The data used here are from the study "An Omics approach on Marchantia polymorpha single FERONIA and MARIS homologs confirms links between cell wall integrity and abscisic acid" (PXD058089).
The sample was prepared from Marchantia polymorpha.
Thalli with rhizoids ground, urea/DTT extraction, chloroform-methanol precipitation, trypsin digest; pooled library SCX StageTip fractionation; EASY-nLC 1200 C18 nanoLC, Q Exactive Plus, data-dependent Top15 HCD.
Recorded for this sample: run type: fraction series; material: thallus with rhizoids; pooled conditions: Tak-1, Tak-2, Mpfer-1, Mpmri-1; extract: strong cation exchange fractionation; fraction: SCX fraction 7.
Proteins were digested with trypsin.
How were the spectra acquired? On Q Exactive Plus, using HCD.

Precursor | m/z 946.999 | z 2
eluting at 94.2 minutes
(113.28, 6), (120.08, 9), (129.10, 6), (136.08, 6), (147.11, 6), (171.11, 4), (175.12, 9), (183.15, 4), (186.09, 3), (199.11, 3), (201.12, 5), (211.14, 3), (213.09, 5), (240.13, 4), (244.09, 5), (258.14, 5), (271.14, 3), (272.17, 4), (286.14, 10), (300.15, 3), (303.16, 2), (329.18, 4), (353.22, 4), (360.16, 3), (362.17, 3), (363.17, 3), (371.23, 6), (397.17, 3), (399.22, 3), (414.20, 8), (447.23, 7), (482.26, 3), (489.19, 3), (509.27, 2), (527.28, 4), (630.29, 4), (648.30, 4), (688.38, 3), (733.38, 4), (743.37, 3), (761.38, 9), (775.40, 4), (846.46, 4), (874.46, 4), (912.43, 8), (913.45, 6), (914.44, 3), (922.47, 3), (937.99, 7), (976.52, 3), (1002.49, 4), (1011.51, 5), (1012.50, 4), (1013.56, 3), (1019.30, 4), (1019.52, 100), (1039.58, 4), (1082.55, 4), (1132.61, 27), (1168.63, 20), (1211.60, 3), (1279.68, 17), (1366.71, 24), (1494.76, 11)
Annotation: {"120.08": "immonium F", "171.11": "internal-GL", "175.12": "y1", "183.15": "internal-LP-CO", "201.12": "a2", "211.14": "internal-LP", "258.14": "a3", "286.14": "b3", "329.18": "internal-LQS", "371.23": "a4", "399.22": "b4", "414.20": "internal-N[Deamidated]GLQ", "447.23": "y4", "509.27": "b5-H2O", "527.28": "b5", "688.38": "y6", "733.38": "a7", "743.37": "b7-H2O", "761.38": "b7", "775.40": "y7", "874.46": "b8", "922.47": "y8", "937.99": "parent-H2O(2+)", "1002.49": "y9-NH3", "1019.52": "y9", "1132.61": "y10", "1279.68": "y11", "1366.71": "y12", "1494.76": "y13"}
Suggested sequence: IN[Deamidated]GLQSFLPFSQLNSAR
How sure: 95%
Mods: deamidation on N2
Explained intensity: 66%
Cleavages seen: 11 of 16
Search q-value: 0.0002
Measured neutral mass: 1891.983 Da
Order not shown by the fragments: I1-G3, Q12-L13, N14-A16